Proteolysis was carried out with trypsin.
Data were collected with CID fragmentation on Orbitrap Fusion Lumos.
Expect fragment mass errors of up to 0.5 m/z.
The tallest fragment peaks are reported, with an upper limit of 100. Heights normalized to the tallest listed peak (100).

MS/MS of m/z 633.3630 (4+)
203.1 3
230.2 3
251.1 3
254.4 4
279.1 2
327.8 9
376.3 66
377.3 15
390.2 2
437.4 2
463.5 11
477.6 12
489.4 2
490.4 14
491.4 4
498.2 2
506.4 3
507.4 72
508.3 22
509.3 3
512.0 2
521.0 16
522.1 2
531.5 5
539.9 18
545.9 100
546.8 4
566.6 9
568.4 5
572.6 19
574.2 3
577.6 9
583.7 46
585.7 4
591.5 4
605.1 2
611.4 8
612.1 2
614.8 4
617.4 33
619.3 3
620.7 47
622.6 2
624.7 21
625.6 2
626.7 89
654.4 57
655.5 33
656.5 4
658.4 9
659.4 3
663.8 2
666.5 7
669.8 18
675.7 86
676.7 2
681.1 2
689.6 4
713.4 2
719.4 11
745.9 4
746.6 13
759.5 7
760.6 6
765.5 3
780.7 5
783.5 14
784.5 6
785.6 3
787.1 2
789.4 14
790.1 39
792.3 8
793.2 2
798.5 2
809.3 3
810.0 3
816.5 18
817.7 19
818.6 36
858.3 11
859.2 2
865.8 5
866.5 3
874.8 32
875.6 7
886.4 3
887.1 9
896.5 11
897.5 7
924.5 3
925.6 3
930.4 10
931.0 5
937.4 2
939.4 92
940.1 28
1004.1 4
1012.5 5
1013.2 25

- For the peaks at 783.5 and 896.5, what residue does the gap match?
  The step is 113.0; leucine or isoleucine (L/I) has residue mass 113.1 and matches it.

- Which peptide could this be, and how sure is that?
  1. [TMT6plex]-FIPATGHSLRPLDIEFMK[TMT6plex] (99%)

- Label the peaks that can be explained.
    545.9 b13+++
  939.4 b15++
  626.7 b15+++
  675.7 b16+++
  507.4 y2
  376.3 y1
  654.4 y3
  583.7 b14+++
  874.8 b14++
  508.3 y2 iso1
  572.6 y12+++
  816.5 b6
  789.4 y11++
  783.5 y4
  490.4 b2
  477.6 b7++
  858.3 y12++
  896.5 y5
  327.8 y3++
  658.4 b4
  577.6 b9++
  611.4 y8++
  759.5 b5
  897.5 y5 iso1
  784.5 y4 iso1
  491.4 b2 iso1
  689.6 y9++
  659.4 b4 iso1
  765.5 y4-H2O

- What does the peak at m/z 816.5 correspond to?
  The ion at m/z 816.5 is b6, corresponding to the first 6 residues (FIPATG), charge 1+.